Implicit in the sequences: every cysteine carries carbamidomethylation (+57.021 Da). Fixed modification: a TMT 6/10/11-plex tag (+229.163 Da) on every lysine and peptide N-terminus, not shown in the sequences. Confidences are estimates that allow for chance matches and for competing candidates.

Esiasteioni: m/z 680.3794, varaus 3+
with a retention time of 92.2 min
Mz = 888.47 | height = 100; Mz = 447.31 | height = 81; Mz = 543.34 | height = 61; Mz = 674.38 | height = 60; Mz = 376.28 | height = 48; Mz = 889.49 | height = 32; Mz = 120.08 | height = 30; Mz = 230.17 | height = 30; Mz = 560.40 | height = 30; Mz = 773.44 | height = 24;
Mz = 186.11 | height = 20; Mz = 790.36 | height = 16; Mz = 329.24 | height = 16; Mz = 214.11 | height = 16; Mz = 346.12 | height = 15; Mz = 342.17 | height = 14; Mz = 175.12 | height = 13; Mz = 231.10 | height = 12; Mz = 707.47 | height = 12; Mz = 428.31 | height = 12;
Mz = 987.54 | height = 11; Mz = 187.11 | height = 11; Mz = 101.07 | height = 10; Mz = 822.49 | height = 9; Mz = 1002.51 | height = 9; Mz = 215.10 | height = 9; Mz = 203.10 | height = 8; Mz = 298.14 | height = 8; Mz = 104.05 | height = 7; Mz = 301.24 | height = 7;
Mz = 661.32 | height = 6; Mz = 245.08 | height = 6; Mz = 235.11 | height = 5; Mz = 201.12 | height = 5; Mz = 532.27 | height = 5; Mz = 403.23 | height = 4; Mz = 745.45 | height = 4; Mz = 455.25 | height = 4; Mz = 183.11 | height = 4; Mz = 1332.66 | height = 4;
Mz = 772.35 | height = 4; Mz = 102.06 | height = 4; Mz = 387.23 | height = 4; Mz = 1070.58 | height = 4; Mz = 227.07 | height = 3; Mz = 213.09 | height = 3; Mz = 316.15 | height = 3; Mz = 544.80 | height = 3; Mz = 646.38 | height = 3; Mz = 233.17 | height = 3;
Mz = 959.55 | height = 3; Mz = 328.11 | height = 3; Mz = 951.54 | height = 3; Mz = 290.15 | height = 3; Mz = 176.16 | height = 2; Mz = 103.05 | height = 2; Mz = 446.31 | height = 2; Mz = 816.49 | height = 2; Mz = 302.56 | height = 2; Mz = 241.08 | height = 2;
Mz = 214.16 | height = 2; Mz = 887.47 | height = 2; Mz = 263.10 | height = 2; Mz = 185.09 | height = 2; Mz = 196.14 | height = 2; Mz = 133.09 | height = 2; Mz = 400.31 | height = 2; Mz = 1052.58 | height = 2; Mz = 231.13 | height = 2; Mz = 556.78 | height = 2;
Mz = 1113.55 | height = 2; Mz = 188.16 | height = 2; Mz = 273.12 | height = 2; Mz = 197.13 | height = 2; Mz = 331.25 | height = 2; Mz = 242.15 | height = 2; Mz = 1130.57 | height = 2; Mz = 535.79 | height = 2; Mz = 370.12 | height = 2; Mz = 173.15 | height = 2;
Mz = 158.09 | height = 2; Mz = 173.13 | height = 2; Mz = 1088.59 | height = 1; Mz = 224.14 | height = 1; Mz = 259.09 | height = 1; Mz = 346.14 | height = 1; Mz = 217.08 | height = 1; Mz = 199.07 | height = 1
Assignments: 888.47 b6, 447.31 y2, 543.34 b3, 674.38 b4, 376.28 y1, 120.08 imm. F, 230.17 intact tag, 560.40 y3, 773.44 b5, 329.24 b1, 346.12 internal TED, 231.10 internal TE, 707.47 y4, 428.31 b2, 987.54 b7, 187.11 internal VD-CO, 822.49 y5, 215.10 internal VD, 203.10 internal TE-CO, 298.14 internal DVT-H2O, 104.05 imm. M, 301.24 a1, 245.08 internal ED, 235.11 internal DF-CO, 201.12 internal VT, 745.45 a5, 183.11 internal VT-H2O, 1332.66 b10, 102.06 imm. E, 1070.58 b8-H2O, 227.07 internal ED-H2O, 213.09 internal TE-H2O, 316.15 internal DVT, 646.38 a4, 959.55 a7, 328.11 internal TED-H2O, 951.54 y6, 263.10 internal DF, 400.31 a2, 1052.58 y7, 173.13 internal VT-CO, 1088.59 b8, 346.14 internal VDM, 217.08 internal ED-CO
Rank 1: VVDMVDVTEDFLAK
Assignment confidence: 99%
Close rivals: none close
Share of listed intensity explained: 76%
Backbone bonds with an ion: 13 of 13
Protein match: N-terminal Xaa-Pro-Lys N-methyltransferase 1 (Ntmt1, Q8R2U4)
Residues: 86-99
Neutral mass: 2038.116 Da
Order not shown by the fragments: none

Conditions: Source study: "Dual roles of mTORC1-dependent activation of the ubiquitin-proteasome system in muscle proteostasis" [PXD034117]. This sample is of Mus musculus origin. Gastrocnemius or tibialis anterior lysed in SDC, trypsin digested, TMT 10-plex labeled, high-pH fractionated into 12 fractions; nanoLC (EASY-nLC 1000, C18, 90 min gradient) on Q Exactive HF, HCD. The sample: material: skeletal muscle. Digestion of the proteins employed trypsin. MS instrument: Q Exactive HF.